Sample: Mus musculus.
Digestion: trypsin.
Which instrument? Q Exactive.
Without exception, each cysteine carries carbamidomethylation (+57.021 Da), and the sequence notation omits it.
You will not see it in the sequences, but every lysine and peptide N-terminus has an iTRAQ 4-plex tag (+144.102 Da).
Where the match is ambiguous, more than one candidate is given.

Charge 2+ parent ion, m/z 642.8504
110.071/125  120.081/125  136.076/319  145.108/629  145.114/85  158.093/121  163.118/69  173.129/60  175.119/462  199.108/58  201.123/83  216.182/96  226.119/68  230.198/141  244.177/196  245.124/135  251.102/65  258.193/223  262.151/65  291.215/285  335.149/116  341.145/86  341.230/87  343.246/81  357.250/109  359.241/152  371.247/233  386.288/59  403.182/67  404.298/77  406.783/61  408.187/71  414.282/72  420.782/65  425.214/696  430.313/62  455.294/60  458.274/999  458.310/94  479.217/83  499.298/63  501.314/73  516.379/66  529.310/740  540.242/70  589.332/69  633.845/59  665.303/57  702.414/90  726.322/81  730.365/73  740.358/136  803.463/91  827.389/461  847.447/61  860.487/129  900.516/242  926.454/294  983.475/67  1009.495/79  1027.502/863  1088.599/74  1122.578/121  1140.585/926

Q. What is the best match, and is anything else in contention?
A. LTVSSLDYSR, 0.99

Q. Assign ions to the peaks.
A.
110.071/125 [?]  120.081/125 [?]  136.076/319 [Imm-Y]  145.108/629 [whole tag]  145.114/85 [?]  158.093/121 [y1-NH3]  163.118/69 [?]  173.129/60 [TV-CO internal]  175.119/462 [y1]  199.108/58 [?]  201.123/83 [TV internal]  216.182/96 [?]  226.119/68 [?]  230.198/141 [a1]  244.177/196 [?]  245.124/135 [y2-NH3]  251.102/65 [YS internal]  258.193/223 [b1]  262.151/65 [y2]  291.215/285 [?]  335.149/116 [?]  341.145/86 [?]  341.230/87 [b2-H2O]  343.246/81 [?]  357.250/109 [?]  359.241/152 [b2]  371.247/233 [?]  386.288/59 [?]  403.182/67 [SSLD internal]  404.298/77 [?]  406.783/61 [?]  408.187/71 [y3-NH3]  414.282/72 [?]  420.782/65 [?]  425.214/696 [y3]  430.313/62 [a3]  455.294/60 [?]  458.274/999 [?]  458.310/94 [b3]  479.217/83 [SLDY internal]  499.298/63 [?]  501.314/73 [?]  516.379/66 [?]  529.310/740 [?]  540.242/70 [y4]  589.332/69 [?]  633.845/59 [prec-H2O++]  665.303/57 [?]  702.414/90 [?]  726.322/81 [?]  730.365/73 [?]  740.358/136 [y6]  803.463/91 [?]  827.389/461 [y7]  847.447/61 [?]  860.487/129 [b7]  900.516/242 [?]  926.454/294 [y8]  983.475/67 [?]  1009.495/79 [y9-H2O]  1027.502/863 [y9]  1088.599/74 [?]  1122.578/121 [?]  1140.585/926 [?]

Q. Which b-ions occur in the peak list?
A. b1, b2, b3 and b7.